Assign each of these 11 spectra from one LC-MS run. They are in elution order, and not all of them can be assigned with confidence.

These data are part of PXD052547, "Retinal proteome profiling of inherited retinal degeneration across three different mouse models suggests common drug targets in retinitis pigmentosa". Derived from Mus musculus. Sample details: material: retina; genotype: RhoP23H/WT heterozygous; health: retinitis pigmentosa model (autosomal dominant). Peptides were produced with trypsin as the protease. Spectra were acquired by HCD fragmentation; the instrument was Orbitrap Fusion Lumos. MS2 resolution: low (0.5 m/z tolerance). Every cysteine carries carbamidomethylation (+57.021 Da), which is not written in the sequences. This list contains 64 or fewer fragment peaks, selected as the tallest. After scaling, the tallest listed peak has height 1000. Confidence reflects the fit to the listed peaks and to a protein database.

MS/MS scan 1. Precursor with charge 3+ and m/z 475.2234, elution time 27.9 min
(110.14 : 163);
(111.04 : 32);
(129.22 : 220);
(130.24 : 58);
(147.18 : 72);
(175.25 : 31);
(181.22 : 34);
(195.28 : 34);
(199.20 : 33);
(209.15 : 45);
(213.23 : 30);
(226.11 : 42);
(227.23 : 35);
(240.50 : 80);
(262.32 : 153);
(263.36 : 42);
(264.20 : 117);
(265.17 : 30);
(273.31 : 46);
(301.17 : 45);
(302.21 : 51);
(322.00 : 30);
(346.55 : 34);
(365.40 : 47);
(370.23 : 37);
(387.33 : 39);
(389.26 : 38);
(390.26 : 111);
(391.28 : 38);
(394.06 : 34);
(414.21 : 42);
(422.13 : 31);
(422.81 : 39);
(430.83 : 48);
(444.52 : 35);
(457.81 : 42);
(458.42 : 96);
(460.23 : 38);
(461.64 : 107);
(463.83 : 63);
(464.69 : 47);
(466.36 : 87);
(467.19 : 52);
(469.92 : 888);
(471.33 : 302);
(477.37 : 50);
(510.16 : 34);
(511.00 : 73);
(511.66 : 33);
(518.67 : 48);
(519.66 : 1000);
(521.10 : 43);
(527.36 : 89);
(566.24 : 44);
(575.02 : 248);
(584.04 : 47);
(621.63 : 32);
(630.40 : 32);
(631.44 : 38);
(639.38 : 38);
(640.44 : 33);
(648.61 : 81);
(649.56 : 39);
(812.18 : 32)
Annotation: 519.66 [y11(2+)], 575.02 [y12-H2O(2+)], 110.14 [immonium H], 264.20 [y5(2+)], 390.26 [y4], 461.64 [y10-H2O(2+)], 527.36 [y5], 466.36 [b4-H2O], 648.61 [y13(2+)], 387.33 [b3], 391.28 [y4 isotope], 175.25 [y1]
Putative peptide: KEEPPGGSDHSGAR (confidence 0.99)
Precursor error: -0.3 ppm | Cleavages seen: 5 of 13 | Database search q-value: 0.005 | Organism: Mus musculus

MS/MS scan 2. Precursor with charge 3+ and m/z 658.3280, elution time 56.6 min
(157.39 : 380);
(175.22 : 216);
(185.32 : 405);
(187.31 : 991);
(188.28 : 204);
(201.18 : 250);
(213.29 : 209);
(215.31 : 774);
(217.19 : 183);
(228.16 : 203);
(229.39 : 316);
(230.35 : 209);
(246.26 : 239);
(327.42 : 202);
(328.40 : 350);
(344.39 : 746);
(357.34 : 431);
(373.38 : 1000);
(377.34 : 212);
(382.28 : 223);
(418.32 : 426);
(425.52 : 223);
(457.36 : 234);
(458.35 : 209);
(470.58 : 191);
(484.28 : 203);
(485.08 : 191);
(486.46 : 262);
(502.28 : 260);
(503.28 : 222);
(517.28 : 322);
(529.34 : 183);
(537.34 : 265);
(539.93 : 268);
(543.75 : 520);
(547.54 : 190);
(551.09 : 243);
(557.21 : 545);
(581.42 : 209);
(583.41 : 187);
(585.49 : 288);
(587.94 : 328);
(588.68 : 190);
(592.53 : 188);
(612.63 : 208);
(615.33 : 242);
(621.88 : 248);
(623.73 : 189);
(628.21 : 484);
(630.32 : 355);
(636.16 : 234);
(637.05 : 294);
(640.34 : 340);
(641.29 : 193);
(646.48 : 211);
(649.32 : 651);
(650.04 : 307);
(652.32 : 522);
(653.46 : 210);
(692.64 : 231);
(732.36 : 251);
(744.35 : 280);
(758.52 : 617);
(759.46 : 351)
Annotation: none made
Putative peptide: unassigned

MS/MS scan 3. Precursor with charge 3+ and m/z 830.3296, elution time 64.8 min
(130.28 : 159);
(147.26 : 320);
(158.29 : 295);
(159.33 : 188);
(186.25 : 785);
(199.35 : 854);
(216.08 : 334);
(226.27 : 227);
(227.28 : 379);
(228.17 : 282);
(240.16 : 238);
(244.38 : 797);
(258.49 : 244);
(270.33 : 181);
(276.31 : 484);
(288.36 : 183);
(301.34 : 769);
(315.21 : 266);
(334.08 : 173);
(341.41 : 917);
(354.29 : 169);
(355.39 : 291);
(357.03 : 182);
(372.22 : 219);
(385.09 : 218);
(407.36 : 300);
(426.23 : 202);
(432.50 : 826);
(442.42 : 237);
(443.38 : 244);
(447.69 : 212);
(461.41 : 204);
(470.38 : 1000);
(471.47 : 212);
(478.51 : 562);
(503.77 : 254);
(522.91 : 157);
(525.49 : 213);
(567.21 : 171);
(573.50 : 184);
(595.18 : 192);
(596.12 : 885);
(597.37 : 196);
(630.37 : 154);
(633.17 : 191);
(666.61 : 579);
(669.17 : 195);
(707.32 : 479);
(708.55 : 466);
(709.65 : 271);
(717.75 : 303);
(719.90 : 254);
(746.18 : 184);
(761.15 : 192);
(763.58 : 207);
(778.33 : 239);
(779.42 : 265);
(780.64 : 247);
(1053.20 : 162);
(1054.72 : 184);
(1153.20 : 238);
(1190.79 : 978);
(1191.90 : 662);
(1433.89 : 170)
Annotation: 186.25 [b2], 301.34 [b3], 478.51 [y4], 276.31 [y2], 707.32 [y6], 147.26 [y1], 407.36 [y3], 158.29 [a2], 669.17 [b12(2+)], 354.29 [y6(2+)], 630.37 [b6-H2O]
Putative peptide: NADMSEDMQQDAVDCATQAMEK picked at isotope +1 (confidence 0.85); or something else (confidence 0.15)
Cleavages seen: 8 of 21 | Organism: Mus musculus

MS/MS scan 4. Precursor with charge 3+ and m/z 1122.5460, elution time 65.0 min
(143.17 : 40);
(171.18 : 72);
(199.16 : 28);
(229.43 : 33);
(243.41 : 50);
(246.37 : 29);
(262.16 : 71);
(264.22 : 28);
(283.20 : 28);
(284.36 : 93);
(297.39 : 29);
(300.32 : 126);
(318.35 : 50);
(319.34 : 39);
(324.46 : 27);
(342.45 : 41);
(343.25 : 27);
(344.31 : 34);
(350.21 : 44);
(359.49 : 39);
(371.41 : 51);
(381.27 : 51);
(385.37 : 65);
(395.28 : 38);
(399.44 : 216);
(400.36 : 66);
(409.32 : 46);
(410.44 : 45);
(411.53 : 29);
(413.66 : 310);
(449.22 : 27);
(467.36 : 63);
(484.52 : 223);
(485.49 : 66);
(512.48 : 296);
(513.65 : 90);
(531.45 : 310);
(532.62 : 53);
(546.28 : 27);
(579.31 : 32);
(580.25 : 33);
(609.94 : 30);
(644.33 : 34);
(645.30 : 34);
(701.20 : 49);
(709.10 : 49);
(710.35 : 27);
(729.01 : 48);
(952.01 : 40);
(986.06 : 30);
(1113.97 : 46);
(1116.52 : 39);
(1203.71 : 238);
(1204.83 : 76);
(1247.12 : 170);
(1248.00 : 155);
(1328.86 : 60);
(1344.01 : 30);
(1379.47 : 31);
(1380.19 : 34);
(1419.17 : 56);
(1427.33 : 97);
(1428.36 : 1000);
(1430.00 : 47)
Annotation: 531.45 [y5], 512.48 [b5], 1203.71 [y21(2+)], 484.52 [a5], 1247.12 [y22(2+)], 284.36 [b3], 513.65 [b5 isotope], 171.18 [b2], 385.37 [a4], 532.62 [y5 isotope], 395.28 [b4-H2O], 1379.47 [y24(2+)], 246.37 [y2]
Putative peptide: LGIEVPTYSPNSSQVYN(+0.98)DICERPVDSTPAR (confidence 0.30); or LGIEVPTYSPNSSQ(+0.98)VYNDICERPVDSTPAR (confidence 0.25); or LGIEVPTYSPN(+0.98)SSQVYNDICERPVDSTPAR (confidence 0.20); or something else (confidence 0.25)
Too few site-determining ions to place the modification firmly.

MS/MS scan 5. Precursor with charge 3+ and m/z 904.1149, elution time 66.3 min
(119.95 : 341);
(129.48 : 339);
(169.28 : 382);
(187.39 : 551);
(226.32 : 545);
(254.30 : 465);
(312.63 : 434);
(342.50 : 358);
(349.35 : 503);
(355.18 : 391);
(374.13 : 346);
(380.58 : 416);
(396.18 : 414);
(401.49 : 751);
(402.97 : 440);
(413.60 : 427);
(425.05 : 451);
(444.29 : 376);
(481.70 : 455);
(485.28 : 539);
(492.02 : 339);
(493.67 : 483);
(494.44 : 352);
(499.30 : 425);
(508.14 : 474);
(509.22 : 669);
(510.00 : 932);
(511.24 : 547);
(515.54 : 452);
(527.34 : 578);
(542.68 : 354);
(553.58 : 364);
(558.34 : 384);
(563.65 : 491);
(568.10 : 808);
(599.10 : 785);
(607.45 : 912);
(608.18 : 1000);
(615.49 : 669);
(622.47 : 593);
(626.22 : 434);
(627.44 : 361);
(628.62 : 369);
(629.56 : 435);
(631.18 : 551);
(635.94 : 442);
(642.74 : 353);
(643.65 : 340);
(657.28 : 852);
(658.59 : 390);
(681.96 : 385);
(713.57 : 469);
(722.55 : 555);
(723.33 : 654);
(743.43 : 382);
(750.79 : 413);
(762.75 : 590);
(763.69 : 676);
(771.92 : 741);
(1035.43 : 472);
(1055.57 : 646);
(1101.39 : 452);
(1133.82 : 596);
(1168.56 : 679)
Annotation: 607.45 [b10(2+)], 771.92 [b13(2+)], 1168.56 [y11], 509.22 [y4], 615.49 [b5], 723.33 [y6], 1055.57 [y10], 622.47 [y5], 349.35 [y3]
Putative peptide: KNCLVK(+43.01)NLEAVETLGSTSTICSDK (confidence 0.25); or something else (confidence 0.75)

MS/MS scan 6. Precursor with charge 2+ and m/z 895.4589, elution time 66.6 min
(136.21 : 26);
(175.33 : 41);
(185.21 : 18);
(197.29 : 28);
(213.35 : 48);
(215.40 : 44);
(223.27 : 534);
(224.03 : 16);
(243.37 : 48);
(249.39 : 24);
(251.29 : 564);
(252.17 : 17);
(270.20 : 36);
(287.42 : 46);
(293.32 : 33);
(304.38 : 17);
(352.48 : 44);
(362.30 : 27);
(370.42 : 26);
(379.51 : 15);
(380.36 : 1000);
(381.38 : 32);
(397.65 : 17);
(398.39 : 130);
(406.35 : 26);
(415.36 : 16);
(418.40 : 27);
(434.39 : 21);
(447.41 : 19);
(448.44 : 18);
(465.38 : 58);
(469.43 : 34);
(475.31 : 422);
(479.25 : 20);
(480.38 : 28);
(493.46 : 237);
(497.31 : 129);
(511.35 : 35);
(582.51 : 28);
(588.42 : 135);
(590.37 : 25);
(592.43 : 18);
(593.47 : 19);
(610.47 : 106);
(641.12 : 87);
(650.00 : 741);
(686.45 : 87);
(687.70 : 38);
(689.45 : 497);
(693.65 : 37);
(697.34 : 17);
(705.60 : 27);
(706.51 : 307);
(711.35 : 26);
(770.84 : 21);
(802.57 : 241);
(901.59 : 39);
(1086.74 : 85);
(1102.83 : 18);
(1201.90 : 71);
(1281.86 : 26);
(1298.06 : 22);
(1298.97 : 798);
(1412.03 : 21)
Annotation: none made
Putative peptide: none found

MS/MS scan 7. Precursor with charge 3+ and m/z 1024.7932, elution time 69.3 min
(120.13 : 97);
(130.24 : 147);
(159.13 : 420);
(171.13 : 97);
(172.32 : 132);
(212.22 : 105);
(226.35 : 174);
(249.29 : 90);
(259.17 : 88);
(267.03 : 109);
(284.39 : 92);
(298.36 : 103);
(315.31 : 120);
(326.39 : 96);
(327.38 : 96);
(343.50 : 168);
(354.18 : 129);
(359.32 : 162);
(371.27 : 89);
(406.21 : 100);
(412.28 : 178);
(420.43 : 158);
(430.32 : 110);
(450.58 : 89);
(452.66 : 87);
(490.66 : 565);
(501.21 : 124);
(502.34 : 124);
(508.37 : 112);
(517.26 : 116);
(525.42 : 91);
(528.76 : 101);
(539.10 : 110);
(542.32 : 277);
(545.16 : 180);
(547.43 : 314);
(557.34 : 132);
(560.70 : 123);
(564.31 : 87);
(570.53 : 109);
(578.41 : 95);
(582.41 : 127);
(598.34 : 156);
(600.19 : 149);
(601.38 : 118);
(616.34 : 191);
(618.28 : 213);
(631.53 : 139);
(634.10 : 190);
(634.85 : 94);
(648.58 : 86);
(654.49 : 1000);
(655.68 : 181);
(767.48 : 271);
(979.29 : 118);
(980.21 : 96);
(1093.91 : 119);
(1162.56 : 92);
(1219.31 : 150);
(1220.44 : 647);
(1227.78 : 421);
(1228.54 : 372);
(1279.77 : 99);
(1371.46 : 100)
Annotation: 654.49 [y6], 490.66 [y9(2+)], 159.13 [immonium W], 547.43 [y10(2+)], 767.48 [y7], 616.34 [b7-H2O], 655.68 [y6 isotope], 412.28 [b5-H2O], 420.43 [y4], 130.24 [y1-NH3], 557.34 [y5], 430.32 [b5], 1279.77 [y11], 120.13 [immonium F], 171.13 [b2-H2O], 1162.56 [b11]
Putative peptide: STSGPGM(+15.99)PMNWPQFEEWNPDLPHTTAK picked at isotope +1 (confidence 0.55); or STSGPGMPM(+15.99)NWPQ(+0.98)FEEWNPDLPHTTAK (confidence 0.20); or something else (confidence 0.25)

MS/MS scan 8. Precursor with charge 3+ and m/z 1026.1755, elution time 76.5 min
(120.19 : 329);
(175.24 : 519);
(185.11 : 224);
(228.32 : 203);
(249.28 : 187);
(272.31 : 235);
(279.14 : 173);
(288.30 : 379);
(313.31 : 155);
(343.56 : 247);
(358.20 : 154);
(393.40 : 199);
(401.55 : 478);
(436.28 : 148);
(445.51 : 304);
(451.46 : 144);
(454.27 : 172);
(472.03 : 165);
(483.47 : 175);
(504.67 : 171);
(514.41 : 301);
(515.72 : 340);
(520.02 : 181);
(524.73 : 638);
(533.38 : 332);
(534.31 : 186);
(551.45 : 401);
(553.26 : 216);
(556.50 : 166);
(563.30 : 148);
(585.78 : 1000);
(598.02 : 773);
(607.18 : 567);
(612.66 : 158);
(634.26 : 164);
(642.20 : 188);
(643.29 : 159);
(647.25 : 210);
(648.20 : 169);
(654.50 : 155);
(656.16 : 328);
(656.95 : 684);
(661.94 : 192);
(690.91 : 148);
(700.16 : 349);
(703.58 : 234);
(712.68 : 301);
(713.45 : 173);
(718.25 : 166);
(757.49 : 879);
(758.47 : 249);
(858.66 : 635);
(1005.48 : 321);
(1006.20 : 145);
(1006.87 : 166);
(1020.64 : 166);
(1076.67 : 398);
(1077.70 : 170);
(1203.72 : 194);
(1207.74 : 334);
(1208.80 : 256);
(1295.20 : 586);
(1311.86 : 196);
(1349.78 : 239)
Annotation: 585.78 [y5], 757.49 [y7], 858.66 [y8], 607.18 [b12(2+)], 175.24 [y1], 401.55 [y3], 551.45 [b6], 1076.67 [y10], 288.30 [y2], 1207.74 [y11], 533.38 [b11(2+) or b6-H2O], 120.19 [immonium F], 1005.48 [y9], 514.41 [y4], 1208.80 [y11 isotope], 758.47 [y7 isotope], 228.32 [a3], 1311.86 [b13], 1077.70 [y10 isotope], 313.31 [b4], 1006.20 [y18(2+)]
Putative peptide: ASPGHTPGCVTFVLNDQSMAFTGDALLIR picked at isotope +1 (confidence 0.90)
Cleavages seen: 15 of 28 | Organism: Mus musculus

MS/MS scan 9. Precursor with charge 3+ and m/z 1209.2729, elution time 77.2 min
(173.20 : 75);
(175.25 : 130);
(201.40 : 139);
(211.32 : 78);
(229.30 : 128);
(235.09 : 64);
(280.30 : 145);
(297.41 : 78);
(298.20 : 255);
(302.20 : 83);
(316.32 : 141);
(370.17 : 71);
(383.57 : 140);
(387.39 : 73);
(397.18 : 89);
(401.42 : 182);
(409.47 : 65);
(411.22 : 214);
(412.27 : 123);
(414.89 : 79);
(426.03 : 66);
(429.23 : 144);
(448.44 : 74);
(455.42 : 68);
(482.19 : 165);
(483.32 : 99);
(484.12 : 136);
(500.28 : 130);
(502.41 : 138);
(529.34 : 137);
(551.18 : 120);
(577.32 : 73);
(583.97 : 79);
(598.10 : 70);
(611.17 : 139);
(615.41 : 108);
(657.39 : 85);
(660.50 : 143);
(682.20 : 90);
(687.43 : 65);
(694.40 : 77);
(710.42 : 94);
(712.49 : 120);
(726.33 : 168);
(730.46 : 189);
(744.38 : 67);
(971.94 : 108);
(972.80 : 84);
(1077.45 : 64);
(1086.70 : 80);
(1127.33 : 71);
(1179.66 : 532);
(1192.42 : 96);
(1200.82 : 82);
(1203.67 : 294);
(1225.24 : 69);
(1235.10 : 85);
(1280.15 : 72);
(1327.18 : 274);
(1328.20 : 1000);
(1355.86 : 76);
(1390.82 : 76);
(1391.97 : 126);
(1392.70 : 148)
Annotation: 1327.18 [y25(2+)], 298.20 [b3-H2O], 730.46 [b7], 401.42 [y3], 429.23 [b4], 660.50 [y5], 316.32 [b3], 201.40 [y3(2+)], 529.34 [y4], 175.25 [y1], 500.28 [b5], 229.30 [b2], 1391.97 [y26(2+)], 551.18 [y9(2+)], 712.49 [b7-H2O], 615.41 [b6], 211.32 [b2-H2O], 387.39 [y6(2+)]
Putative peptide: EVSLADDIEPAQGEAGVPAPHENPTAQQIMQLLR picked at isotope +1 (confidence 0.50); or EVSLADDIEPAQGEAGVPAPHENPTAQQ(+0.98)IMQLLR (confidence 0.15); or EVSLADDIEPAQGEAGVPAPHENPTAQ(+0.98)QIMQLLR (confidence 0.10); or EVSLADDIEPAQGEAGVPAPHEN(+0.98)PTAQQIMQLLR (confidence 0.10); or something else (confidence 0.15)
Organism: Mus musculus

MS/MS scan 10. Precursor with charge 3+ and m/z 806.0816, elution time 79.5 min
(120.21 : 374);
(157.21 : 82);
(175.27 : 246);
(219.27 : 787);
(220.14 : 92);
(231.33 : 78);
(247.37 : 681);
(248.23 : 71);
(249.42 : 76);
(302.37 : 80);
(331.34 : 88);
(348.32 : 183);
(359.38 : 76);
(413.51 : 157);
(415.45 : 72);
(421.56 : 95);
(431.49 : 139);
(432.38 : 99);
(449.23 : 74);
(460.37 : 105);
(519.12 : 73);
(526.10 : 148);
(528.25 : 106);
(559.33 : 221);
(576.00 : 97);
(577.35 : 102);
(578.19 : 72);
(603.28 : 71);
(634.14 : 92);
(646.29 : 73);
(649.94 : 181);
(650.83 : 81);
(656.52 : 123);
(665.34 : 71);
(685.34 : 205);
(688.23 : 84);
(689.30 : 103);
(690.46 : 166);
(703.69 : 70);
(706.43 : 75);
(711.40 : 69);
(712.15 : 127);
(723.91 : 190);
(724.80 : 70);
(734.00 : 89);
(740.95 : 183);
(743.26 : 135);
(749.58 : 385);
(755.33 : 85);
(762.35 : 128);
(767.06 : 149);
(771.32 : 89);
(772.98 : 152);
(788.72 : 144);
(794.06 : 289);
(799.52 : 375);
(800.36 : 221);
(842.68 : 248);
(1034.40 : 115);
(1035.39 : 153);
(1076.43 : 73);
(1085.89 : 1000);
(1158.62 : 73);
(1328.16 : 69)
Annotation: 219.27 [a2], 247.37 [b2], 749.58 [y14(2+)], 120.21 [immonium F], 842.68 [y8], 175.27 [y1], 559.33 [b5-H2O or b10(2+)], 685.34 [y13(2+)], 723.91 [y20(3+)], 348.32 [b3], 649.94 [y12(2+)], 690.46 [y19(3+)], 772.98 [y21(3+)], 526.10 [y10(2+)], 431.49 [b4-H2O], 743.26 [b13-H2O(2+)], 656.52 [y6-H2O or y18(3+)], 577.35 [b5], 157.21 [y1-H2O], 302.37 [y5(2+)], 706.43 [b6], 449.23 [b4], 1076.43 [y20-H2O(2+)], 1158.62 [y21(2+)], 603.28 [y5]
Putative peptide: VFTTQELVQAFTHAPAALEADR picked at isotope +1 (confidence 0.80); or VFTTQELVQ(+0.98)AFTHAPAALEADR (confidence 0.05)
Organism: Mus musculus

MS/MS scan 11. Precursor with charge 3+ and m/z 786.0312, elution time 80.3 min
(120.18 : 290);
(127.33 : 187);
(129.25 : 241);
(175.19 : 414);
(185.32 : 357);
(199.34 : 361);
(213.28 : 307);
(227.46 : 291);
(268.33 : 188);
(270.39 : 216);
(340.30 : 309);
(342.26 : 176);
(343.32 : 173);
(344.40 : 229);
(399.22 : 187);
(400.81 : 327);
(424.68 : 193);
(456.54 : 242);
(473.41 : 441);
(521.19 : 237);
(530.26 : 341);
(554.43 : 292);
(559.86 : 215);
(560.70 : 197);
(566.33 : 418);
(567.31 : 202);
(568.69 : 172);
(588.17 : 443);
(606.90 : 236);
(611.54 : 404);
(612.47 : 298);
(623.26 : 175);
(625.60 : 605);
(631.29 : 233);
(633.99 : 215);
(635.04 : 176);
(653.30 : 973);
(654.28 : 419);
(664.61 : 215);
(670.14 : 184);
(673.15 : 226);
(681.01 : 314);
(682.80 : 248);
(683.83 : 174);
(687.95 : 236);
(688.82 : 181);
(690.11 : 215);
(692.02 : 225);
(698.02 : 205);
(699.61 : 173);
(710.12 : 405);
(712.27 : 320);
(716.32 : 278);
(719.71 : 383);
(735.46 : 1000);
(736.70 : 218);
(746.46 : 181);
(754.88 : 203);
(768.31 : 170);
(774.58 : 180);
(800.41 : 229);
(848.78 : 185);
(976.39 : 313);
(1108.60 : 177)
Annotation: 653.30 [y5], 654.28 [y5 isotope], 566.33 [y4], 175.19 [y1], 185.32 [a2], 530.26 [b5], 400.81 [y6(2+)], 712.27 [b13-H2O(2+)], 213.28 [b2], 120.18 [immonium F], 631.29 [b6], 800.41 [y6], 270.39 [b3 or y2-H2O], 690.11 [y11(2+)], 567.31 [y4 isotope], 746.46 [y12(2+)]
Putative peptide: VLGPYTFSICDTSN(+0.98)FSDYIR (confidence 0.85); or something else (confidence 0.15)
Precursor error: -0.5 ppm | Cleavages seen: 9 of 19 | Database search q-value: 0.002 | Organism: Mus musculus